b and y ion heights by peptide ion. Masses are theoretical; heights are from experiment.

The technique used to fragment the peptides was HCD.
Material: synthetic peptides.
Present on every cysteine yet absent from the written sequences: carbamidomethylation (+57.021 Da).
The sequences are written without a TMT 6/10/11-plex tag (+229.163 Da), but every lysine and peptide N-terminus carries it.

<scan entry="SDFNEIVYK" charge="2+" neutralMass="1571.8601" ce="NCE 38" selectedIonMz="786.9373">
<MZ>317.202 376.276 432.229 539.339 579.298 638.407 693.341 751.492 822.383 880.534 935.467 994.577 1034.536 1141.646 1197.599 1256.672</MZ>
<relInt>22 64 100 76 18 43 29 19 87 7 45 6 27 7 7 3</relInt>
<annotation>"b1" "y1" "b2" "y2" "b3" "y3" "b4" "y4" "b5" "y5" "b6" "y6" "b7" "y7" "b8" "y8"</annotation>
</scan>

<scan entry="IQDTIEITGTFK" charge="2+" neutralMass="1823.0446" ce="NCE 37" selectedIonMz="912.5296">
<MZ>343.254 376.276 471.313 523.344 586.340 624.392 681.413 687.387 782.461 800.472 895.545 929.514 1024.588 1042.598 1137.672 1143.646 1200.667 1238.719 1301.715 1353.746 1448.783 1481.805</MZ>
<relInt>57 50 30 32 100 15 39 44 55 30 27 67 26 26 10 11 5 20 6 8 2 10</relInt>
<annotation>"b1" "y1" "b2" "y2" "b3" "y3" "y4" "b4" "y5" "b5" "y6" "b6" "y7" "b7" "y8" "b8" "b9" "y9" "b10" "y10" "b11" "y11"</annotation>
</scan>

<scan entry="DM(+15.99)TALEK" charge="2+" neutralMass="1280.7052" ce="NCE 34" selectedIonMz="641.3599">
<MZ>345.197 376.276 492.233 505.318 593.280 618.402 664.317 689.440 777.401 790.487 906.444 937.523</MZ>
<relInt>94 100 17 45 13 42 20 83 14 32 21 13</relInt>
<annotation>"b1" "y1" "b2" "y2" "b3" "y3" "b4" "y4" "b5" "y5" "b6" "y6"</annotation>
</scan>